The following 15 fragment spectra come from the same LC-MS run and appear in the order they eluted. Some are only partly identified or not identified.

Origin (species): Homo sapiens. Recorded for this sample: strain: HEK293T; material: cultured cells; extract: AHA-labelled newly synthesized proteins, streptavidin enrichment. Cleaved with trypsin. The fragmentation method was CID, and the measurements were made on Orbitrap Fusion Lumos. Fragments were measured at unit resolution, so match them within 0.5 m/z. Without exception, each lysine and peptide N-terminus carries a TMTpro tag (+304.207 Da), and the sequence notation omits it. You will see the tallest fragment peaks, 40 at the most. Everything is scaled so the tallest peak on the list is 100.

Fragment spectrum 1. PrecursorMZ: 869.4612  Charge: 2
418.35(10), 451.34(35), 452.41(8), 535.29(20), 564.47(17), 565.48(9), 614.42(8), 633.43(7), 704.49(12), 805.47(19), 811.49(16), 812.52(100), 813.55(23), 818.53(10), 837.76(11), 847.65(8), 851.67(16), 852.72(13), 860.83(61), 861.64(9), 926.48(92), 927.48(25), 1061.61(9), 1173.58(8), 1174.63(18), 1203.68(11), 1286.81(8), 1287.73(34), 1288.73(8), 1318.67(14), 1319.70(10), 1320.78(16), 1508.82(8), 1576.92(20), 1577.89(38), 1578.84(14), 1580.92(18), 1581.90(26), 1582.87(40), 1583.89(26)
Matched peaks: y1 +K = 451.34; y2 +Y = 614.42; y4 +PT = 812.52; y7 +IYD = 1203.68; y8 +D = 1318.67; b2 +DD = 535.29; b4 +IY = 811.49; b5 +D = 926.48; b8 +PTY = 1287.73; parent-H2O^2+ = 860.83; y1 13C = 452.41; y4 13C = 813.55; b8 13C = 1288.73; y8 13C = 1319.70
Sequence: DDIYDPTYK, 99%
Theoretical neutral mass: 1736.9118 Da | Cleavages seen: 6 of 8 | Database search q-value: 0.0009

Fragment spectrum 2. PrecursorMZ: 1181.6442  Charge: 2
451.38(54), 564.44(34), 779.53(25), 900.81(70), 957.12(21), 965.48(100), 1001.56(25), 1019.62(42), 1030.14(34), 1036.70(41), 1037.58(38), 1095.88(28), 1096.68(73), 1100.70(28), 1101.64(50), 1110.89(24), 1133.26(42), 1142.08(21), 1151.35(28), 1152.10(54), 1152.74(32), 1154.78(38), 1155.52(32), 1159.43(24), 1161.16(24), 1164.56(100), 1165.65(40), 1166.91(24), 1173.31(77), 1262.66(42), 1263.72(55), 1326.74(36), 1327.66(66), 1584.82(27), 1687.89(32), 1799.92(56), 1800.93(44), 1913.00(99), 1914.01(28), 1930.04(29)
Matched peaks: y1 +K = 451.38; y2 +L = 564.44; y4 +SQ = 779.53; y7 +YSA = 1100.70; y9 +PE = 1326.74; y13 = 1799.92; y13^2+ = 900.81; y14^2+ +E = 965.48; b6 = 1036.70; b8 +PE = 1262.66; b6-NH3 = 1019.62; y13 13C = 1800.93
Sequence: EELGFRPEYSASQLK, 99%
Theoretical neutral mass: 2361.2826 Da | Cleavages seen: 7 of 14 | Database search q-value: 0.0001

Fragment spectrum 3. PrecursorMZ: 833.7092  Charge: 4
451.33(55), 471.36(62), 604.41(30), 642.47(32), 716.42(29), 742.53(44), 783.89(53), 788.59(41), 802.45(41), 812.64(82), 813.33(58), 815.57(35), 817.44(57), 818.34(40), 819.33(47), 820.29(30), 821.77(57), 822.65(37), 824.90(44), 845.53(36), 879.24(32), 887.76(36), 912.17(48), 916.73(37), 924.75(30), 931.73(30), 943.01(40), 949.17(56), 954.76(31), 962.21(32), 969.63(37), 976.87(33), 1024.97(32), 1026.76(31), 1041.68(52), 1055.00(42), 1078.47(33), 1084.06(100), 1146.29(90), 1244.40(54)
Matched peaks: y4 = 471.36; y7 +GTI = 742.53; y22^2+ = 1146.29; y24^2+ +PV = 1244.40; b3 +ELG = 604.41; b5 +IQ = 845.53; b7 +PV = 1041.68; b15^2+ = 969.63; b16^2+ +N = 1026.76
Sequence: ELGIQPVPLQTITNENPSGPSLGTIPQAR, 90%
Theoretical neutral mass: 3330.8108 Da | Cleavages seen: 7 of 28 | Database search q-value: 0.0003

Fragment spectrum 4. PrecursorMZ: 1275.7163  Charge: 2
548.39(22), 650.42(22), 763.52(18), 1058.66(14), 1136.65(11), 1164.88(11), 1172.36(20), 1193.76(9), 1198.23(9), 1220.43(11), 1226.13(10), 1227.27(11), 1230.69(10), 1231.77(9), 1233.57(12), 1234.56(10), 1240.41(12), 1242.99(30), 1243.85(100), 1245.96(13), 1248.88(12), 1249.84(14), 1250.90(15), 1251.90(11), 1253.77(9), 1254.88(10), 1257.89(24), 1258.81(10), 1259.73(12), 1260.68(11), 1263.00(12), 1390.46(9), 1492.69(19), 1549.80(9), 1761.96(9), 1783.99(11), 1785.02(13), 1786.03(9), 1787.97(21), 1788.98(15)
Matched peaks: y2 +PK = 548.39; y7 = 1058.66; y13 = 1787.97; b3 +VMD = 650.42; b4 +I = 763.52; b7 +PYL = 1136.65; b10 +NLE = 1492.69; b11 +G = 1549.80; b13 +PD = 1761.96; y13 13C = 1788.98
Sequence: VMDIPYLNLEGPDLQPK, 90%
Theoretical neutral mass: 2549.4060 Da | Cleavages seen: 7 of 16 | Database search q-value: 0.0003

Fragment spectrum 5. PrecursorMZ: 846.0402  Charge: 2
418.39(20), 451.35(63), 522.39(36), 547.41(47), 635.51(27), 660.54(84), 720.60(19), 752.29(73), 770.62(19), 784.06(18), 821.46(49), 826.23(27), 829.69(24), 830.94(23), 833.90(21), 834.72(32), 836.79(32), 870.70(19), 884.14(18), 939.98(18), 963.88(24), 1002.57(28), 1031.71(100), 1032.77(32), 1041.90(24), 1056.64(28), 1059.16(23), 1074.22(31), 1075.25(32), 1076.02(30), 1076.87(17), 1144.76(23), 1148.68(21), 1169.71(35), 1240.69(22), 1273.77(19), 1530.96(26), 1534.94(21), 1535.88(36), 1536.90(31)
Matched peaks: y1 +K = 451.35; y2 +A = 522.39; y3 +L = 635.51; y4 +W = 821.46; y6 +PL = 1031.71; y7 +L = 1144.76; y8 +E = 1273.77; b1 +L = 418.39; b2 +E = 547.41; b3 +L = 660.54; b5 +PL = 870.70; b6 +W = 1056.64; b7 +L = 1169.71; b8 +A = 1240.69; parent-H2O^2+ = 836.79; y6 13C = 1032.77
Sequence: LELPLWLAK, 99%
Theoretical neutral mass: 1690.0679 Da | Cleavages seen: 7 of 8 | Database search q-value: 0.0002

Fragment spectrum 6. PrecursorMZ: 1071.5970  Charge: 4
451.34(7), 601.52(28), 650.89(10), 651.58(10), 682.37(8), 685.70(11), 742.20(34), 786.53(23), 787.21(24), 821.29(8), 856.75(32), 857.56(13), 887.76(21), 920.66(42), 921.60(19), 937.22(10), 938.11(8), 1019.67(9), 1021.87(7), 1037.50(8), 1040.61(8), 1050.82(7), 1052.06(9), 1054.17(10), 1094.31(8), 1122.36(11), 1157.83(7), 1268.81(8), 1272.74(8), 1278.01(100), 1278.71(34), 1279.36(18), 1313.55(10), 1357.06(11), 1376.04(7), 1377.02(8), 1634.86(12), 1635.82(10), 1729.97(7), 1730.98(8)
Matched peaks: y1 +K = 451.34; y6 = 920.66; y7 +V = 1019.67; y19^2+ = 1094.31; y23^2+ = 1278.01; y24^2+ +A = 1313.55; y25^2+ +S = 1357.06; b9^2+ = 601.52; b10^2+ +V = 650.89; b15 = 1729.97; y23-H2O^2+ = 1268.81; a10 = 1272.74; b5-H2O or b13^2+ = 786.53; y6 13C = 921.60
Sequence: DSTPVIANVVSLASAPAAQPTVNSNSVLQGAVPTVTAK, 60%; or something unlisted, 40%

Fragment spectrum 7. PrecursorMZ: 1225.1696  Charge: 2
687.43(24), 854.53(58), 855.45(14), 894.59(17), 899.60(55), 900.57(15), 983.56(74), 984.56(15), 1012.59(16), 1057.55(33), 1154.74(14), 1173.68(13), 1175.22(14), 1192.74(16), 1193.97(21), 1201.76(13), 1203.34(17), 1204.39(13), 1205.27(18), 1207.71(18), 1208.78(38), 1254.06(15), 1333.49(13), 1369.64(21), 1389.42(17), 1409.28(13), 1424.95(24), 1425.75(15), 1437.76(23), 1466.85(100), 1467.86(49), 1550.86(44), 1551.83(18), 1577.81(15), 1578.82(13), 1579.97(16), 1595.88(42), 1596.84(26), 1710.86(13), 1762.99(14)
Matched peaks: y6 = 687.43; y8 +PD = 899.60; y9 +I = 1012.59; y13 = 1466.85; y14 +E = 1595.88; y15 +D = 1710.86; b5 = 854.53; b6 +E = 983.56; b10 = 1437.76; b11 +I = 1550.86; b13 +PD = 1762.99; y14-H2O = 1577.81; b5 13C = 855.45; y8 13C = 900.57; b6 13C = 984.56; y13 13C = 1467.86; b11 13C = 1551.83; y14 13C = 1596.84
Sequence: SFSLDEPPLFIPDNIATIR, 90%
Theoretical neutral mass: 2448.3225 Da | Cleavages seen: 6 of 18 | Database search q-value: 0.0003

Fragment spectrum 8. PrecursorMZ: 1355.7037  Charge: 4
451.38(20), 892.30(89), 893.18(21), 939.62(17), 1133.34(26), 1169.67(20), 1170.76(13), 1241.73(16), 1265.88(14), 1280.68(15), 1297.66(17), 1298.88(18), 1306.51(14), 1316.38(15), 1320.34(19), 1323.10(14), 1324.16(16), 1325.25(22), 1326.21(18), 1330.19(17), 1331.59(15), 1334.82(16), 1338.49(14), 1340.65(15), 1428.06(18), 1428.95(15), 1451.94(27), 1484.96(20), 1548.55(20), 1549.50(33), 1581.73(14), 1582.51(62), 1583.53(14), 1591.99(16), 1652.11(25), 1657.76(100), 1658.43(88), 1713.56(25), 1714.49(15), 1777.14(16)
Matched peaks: y1 +K = 451.38; y5 = 939.62; y7 +TE = 1169.67; y8 +Q = 1297.66; y28^2+ = 1713.56; b10^2+ = 892.30; b21^2+ = 1428.06; b23^2+ +LQ = 1548.55; b24^2+ +S = 1591.99; b27^2+ +LEQ = 1777.14; y8-NH3 = 1280.68; y7 13C = 1170.76
Sequence: YQGLQQQEAKPDGLVTDSSAELQSLEQQLEEAQTENFNIK, 90%
Theoretical neutral mass: 5418.7889 Da | Cleavages seen: 10 of 39 | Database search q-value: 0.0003

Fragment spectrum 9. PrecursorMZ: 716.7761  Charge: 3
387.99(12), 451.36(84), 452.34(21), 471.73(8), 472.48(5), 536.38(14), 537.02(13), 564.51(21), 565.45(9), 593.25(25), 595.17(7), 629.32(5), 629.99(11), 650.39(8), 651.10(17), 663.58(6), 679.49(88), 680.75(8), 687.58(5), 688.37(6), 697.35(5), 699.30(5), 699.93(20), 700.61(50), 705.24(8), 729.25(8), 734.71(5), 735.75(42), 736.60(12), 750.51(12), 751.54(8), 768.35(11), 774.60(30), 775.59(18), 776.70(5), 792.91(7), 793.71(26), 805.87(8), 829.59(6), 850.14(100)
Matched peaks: y1 +K = 451.36; y2 +I = 564.51; y3 +D = 679.49; y4 +A = 750.51; b5 = 829.59; b7^2+ +LE = 536.38; b8^2+ +L = 593.25; b9^2+ +D = 650.39; b10^2+ +V = 699.93; b11^2+ +A = 735.75; y1 13C = 452.34; y2 13C = 565.45; y4 13C = 751.54
Sequence: ALIQVLELDVADIK, 90%
Theoretical neutral mass: 2147.3063 Da | Cleavages seen: 8 of 13 | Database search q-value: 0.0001

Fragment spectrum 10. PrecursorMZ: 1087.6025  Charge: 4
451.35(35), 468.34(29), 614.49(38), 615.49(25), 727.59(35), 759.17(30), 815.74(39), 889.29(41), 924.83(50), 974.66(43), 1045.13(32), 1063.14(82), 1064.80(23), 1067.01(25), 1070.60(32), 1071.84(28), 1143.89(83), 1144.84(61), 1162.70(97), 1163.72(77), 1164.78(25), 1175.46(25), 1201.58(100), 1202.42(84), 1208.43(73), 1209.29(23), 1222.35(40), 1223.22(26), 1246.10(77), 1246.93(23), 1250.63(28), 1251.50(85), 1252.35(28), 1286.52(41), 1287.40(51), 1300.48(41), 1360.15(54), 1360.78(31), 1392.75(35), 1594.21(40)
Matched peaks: y1 +K = 451.35; y2 +Y = 614.49; y3 +L = 727.59; y6 +DEV = 1070.60; y15^2+ = 1143.89; y16^2+ +D = 1201.58; y17^2+ +V = 1250.63; y18^2+ +A = 1286.52; y19^2+ +F = 1360.15; b1 +Y = 468.34; b7 = 1162.70; b10^2+ +PQE = 759.17; y26-H2O^3+ or y26-NH3^3+ = 1175.46; b7 13C = 1163.72
Sequence: YPELQNLPQELFAVDPTTVSQGLKDEVLYK, 90%
Theoretical neutral mass: 4346.3871 Da | Cleavages seen: 12 of 29 | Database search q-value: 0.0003

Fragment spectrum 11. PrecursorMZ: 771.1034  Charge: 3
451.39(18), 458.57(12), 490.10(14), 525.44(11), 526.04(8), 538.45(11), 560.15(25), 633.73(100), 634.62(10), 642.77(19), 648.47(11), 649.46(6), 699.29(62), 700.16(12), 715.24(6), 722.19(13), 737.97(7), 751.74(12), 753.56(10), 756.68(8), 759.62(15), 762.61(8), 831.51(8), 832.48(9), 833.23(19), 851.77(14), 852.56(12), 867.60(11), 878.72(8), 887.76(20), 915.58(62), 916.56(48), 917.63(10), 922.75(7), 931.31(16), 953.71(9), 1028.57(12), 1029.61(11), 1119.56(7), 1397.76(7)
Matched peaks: y6 = 648.47; y9 +PGI = 915.58; y9^2+ = 458.57; y10 +L = 1028.57; b5 = 831.51; b6^2+ +F = 490.10; b7^2+ +A = 525.44; b9^2+ +SF = 642.77; b10^2+ +L = 699.29; b13^2+ +PGI = 832.48; b8-NH3 = 1119.56; b9-H2O^2+ = 633.73
Sequence: QLGDLFASFLPGISTALTR, 60%; or something unlisted, 40%

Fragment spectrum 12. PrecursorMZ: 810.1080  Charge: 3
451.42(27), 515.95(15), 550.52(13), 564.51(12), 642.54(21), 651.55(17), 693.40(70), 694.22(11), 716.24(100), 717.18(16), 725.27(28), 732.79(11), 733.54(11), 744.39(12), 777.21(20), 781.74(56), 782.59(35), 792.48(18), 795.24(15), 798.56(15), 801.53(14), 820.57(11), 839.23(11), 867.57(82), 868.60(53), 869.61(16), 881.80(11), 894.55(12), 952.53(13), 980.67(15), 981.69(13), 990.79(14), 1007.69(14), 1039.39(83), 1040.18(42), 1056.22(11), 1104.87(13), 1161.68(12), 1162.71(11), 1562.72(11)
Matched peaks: y6 = 642.54; y9 +PGA = 867.57; y10 +L = 980.67; y11^2+ +F = 564.51; b5 = 952.53; b6^2+ +F = 550.52; b8^2+ +DS = 651.55; b9^2+ +F = 725.27; b10^2+ +L = 781.74; b9-H2O^2+ = 716.24; y9 13C = 868.60
Sequence: ELFEEFDSFLPGAIIGIAR, 90%
Theoretical neutral mass: 2427.3011 Da | Cleavages seen: 6 of 18 | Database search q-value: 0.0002

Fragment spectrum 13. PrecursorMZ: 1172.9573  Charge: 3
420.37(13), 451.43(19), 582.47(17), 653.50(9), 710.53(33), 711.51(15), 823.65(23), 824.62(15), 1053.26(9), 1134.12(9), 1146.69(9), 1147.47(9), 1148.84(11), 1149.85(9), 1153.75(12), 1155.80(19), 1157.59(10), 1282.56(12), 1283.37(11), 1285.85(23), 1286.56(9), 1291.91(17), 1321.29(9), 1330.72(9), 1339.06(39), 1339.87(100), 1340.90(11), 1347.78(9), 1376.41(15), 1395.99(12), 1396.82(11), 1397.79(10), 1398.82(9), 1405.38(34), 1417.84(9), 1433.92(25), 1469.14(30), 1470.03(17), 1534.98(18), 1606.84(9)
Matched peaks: y1 +K = 451.43; y2 +M = 582.47; y3 +A = 653.50; y4 +G = 710.53; y5 +L = 823.65; y10 = 1396.82; b1 +D = 420.37; b10 = 1417.84; b22^2+ = 1347.78; y8-H2O = 1148.84; b22-H2O^2+ = 1339.06; y4 13C = 711.51; y5 13C = 824.62; y8-H2O 13C = 1149.85; y10 13C = 1397.79
Sequence: DPPVILYDEATSSLDSITEETILGAMK, 90%
Theoretical neutral mass: 3515.8454 Da | Cleavages seen: 8 of 26 | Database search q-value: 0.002

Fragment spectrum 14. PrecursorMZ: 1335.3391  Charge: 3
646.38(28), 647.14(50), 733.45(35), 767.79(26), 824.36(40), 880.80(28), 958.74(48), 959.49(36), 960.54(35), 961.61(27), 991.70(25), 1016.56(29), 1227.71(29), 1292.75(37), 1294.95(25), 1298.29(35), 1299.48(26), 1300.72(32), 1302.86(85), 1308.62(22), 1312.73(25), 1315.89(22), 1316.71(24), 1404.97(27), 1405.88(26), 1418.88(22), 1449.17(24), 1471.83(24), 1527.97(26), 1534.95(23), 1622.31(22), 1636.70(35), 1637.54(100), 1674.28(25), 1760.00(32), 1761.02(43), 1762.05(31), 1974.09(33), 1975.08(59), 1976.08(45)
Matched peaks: y6 = 733.45; y17^2+ = 958.74; y23^2+ = 1300.72; b6 = 991.70; b9^2+ +SNV = 646.38; b10 +I = 1404.97; b11^2+ +E = 767.79; b13 +LL = 1760.00; b13^2+ = 880.80; b15 +DV = 1974.09; b27^2+ = 1636.70; b10 13C = 1405.88; b13 13C = 1761.02
Sequence: TLPYLVSNVIELLDVDPNDQEEDGANIDLDSQR, 60%; or something unlisted, 40%

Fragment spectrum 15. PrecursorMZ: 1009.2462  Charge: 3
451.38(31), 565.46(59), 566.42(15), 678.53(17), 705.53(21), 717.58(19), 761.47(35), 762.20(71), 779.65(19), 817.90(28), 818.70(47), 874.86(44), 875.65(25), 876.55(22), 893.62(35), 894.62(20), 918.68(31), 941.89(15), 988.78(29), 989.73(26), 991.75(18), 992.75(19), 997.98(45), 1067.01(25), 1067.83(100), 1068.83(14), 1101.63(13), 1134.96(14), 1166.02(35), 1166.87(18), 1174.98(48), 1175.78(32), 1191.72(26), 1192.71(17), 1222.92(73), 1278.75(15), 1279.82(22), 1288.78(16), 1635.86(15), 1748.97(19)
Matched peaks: y1 +K = 451.38; y2 +N = 565.46; y3 +L = 678.53; y4 +T = 779.65; y5 +N = 893.62; y7 +QL = 1134.96; y8 +G = 1191.72; y9 +S = 1278.75; b3 +LTW = 705.53; b7 = 1101.63; b11^2+ = 761.47; b12^2+ +L = 817.90; b13^2+ +L = 874.86; b17^2+ = 1067.01; b19^2+ +NT = 1174.98; b19-H2O^2+ = 1166.02; b6 or y6-H2O = 988.78; y2 13C = 566.42; y5 13C = 894.62; y8 13C = 1192.71
Sequence: LTWPSVLDSFALLSGQLNTLNK, 99%
Theoretical neutral mass: 3024.7145 Da | Cleavages seen: 12 of 21 | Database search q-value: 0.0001